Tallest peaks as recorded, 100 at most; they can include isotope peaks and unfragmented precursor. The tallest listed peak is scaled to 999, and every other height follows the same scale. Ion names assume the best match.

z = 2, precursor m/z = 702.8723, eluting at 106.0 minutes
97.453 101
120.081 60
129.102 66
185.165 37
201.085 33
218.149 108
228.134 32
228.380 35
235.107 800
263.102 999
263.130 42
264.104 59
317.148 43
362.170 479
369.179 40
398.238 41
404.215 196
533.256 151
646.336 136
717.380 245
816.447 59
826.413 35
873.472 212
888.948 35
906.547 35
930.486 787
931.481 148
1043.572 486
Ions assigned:
  120.081 immonium F
  129.102 y1-H2O
  201.085 int(EA)
  218.149 y2
  228.134 int(LGG)
  235.107 a2
  263.102 b2
  264.104 b2 M+1
  362.170 b3
  404.215 y4
  533.256 y5
  646.336 y6
  717.380 y7
  816.447 y8
  873.472 y9
  930.486 y10
  931.481 y10 M+1
  1043.572 y11
Best hit: DFVLGGVALEGEAK (0.99)
Calculated monoisotopic mass: 1403.7296 Da | Precursor mass error: +0.3 ppm | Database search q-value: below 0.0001 | Source protein: oligopeptidase A (CHLRE_13g572900v5, A0A2K3CZT0) | Location: 221-234 | Observed mass: 1403.730 Da

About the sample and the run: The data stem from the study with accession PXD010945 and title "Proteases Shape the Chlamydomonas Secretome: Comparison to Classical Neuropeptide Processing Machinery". Origin (species): Chlamydomonas reinhardtii. Sample details: material: soluble secretome of mating gametes; extract: SDS-PAGE gel slice, tryptic digest. The protease used was trypsin. Recorded on Orbitrap Fusion.